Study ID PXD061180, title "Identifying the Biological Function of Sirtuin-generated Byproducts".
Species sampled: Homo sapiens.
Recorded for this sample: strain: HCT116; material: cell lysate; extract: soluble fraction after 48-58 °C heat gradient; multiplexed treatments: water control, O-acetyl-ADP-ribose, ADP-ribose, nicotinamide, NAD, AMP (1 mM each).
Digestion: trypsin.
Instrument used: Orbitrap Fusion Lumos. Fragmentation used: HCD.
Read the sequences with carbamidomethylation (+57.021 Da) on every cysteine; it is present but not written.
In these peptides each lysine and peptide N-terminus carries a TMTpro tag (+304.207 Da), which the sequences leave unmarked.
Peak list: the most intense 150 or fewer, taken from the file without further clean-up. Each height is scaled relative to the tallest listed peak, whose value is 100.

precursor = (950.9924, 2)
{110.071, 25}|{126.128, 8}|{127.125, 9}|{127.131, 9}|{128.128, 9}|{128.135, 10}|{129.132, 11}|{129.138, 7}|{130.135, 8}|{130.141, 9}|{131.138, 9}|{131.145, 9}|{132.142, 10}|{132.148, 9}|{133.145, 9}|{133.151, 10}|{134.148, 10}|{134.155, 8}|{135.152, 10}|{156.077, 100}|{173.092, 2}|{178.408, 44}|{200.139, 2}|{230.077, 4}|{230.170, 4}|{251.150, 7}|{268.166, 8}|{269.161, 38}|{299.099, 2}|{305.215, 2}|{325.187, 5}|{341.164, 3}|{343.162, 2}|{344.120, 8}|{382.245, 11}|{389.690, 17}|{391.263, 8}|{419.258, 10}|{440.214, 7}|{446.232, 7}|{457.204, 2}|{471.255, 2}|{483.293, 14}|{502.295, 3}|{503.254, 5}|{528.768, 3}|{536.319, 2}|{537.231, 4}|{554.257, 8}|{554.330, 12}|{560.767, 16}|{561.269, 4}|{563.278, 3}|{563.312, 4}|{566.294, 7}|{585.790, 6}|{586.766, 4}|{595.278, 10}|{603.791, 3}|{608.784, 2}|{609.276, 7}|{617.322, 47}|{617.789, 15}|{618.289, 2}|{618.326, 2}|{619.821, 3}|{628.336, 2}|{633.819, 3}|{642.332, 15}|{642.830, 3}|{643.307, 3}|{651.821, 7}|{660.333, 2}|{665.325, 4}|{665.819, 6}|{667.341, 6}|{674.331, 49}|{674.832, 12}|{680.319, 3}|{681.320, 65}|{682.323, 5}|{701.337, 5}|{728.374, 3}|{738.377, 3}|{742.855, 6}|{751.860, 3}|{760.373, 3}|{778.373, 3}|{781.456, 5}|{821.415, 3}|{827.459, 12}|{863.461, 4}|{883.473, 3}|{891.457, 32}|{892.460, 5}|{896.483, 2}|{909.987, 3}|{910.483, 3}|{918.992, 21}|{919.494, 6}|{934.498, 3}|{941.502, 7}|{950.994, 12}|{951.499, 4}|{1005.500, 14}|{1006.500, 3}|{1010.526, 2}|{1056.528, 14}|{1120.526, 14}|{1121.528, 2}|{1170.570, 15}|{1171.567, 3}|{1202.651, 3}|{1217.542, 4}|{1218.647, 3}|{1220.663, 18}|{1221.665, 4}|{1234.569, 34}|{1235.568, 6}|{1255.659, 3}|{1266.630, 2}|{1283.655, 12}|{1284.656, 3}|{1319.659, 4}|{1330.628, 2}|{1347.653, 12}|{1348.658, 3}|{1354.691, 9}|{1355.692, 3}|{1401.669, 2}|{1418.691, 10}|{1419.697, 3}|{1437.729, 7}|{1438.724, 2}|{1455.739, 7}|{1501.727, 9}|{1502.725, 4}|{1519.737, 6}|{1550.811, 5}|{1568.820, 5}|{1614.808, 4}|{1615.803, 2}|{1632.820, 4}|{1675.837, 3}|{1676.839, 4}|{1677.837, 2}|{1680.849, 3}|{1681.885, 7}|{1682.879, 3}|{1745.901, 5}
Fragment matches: 156.077 -> y1 +H | 269.161 -> y2 +L | 382.245 -> y3 +L | 483.293 -> y4 +T | 554.330 -> y5 +A | 781.456 -> y7 +NI | 896.483 -> y8 +D | 1010.526 -> y9 +N | 1220.663 -> y11 +PL | 419.258 -> b1 +N | 566.294 -> b2 +M(+15.99) | 681.320 -> b3 +D | 778.373 -> b4 +P | 891.457 -> b5 +L | 1005.500 -> b6 +N | 1120.526 -> b7 +D | 1234.569 -> b8 +N | 1347.653 -> b9 +I | 1418.691 -> b10 +A | 1519.737 -> b11 +T | 1632.820 -> b12 +L | 1745.901 -> b13 +L | 251.150 -> y2-H2O | 536.319 -> y5-H2O | 1202.651 -> y11-H2O | 502.295 -> b2-CH4SO | 617.322 -> b3-CH4SO | 827.459 -> b5-CH4SO | 941.502 -> b6-CH4SO | 1056.528 -> b7-CH4SO | 1170.570 -> b8-CH4SO | 1217.542 -> b8-NH3 | 1283.655 -> b9-CH4SO | 1330.628 -> b9-NH3 | 1354.691 -> b10-CH4SO | 1401.669 -> b10-NH3 | 1455.739 -> b11-CH4SO | 1501.727 -> b11-H2O | 1568.820 -> b12-CH4SO | 1614.808 -> b12-H2O | 391.263 -> a1 | 863.461 -> a5 | 1319.659 -> a9 | 918.992 -> prec-CH4SO²⁺ | 950.994 -> prec²⁺ | 173.092 -> AT internal | 230.077 -> ND internal | 325.187 -> PLN internal | 343.162 -> LND internal | 344.120 -> NDN internal | 440.214 -> DPLN internal | 457.204 -> LNDN internal | 554.257 -> PLNDN internal | 667.341 -> PLNDNI internal | 110.071 -> Imm-H | 305.215 -> cleaved tag | 126.128 -> tag reporter | 127.125 -> tag reporter | 127.131 -> tag reporter | 128.128 -> tag reporter | 128.135 -> tag reporter | 129.132 -> tag reporter | 129.138 -> tag reporter | 130.135 -> tag reporter | 130.141 -> tag reporter | 131.138 -> tag reporter | 131.145 -> tag reporter | 132.142 -> tag reporter | 132.148 -> tag reporter | 133.145 -> tag reporter | 133.151 -> tag reporter | 134.148 -> tag reporter | 134.155 -> tag reporter | 135.152 -> tag reporter | 618.326 -> b3-CH4SO isotope | 682.323 -> b3 isotope | 892.460 -> b5 isotope | 919.494 -> prec-CH4SO²⁺ isotope | 951.499 -> prec²⁺ isotope | 1006.500 -> b6 isotope | 1121.528 -> b7 isotope | 1171.567 -> b8-CH4SO isotope | 1221.665 -> y11 isotope | 1235.568 -> b8 isotope | 1284.656 -> b9-CH4SO isotope | 1348.658 -> b9 isotope | 1355.692 -> b10-CH4SO isotope | 1419.697 -> b10 isotope | 1502.725 -> b11-H2O isotope | 1615.803 -> b12-H2O isotope
Suggested sequence: NM(+15.99)DPLNDNIATLLH [0.99]
Monoisotopic mass: 1899.9685 Da
Error: +0.9 ppm
Intensity explained: 71%
Bond coverage: 13 of 13
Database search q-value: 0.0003
Protein match: Myosin-9 (MYH9, P35579)
Residues: 588-601
Measured neutral mass: 1899.970 Da